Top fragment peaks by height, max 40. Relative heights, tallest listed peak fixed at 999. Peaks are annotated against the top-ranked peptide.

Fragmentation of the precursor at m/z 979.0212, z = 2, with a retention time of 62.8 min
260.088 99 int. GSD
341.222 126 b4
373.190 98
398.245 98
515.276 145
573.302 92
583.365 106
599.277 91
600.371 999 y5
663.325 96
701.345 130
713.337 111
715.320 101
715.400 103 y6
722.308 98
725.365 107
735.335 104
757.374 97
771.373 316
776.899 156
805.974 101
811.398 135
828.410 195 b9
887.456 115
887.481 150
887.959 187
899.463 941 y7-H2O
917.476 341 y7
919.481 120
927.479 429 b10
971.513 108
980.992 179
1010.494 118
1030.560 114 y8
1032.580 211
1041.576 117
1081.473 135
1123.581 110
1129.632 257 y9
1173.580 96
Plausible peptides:
1. IAVGSDADVVIW[Oxidation]DPDKLK | 40%
Observed mass: 1956.028 Da

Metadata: Species: Homo sapiens. The sample: material: cerebral cortex; clinical group: chronic traumatic encephalopathy; extract: sarkosyl-insoluble fraction. Digestion was done with trypsin. Measurements were performed with timsTOF Pro as the instrument.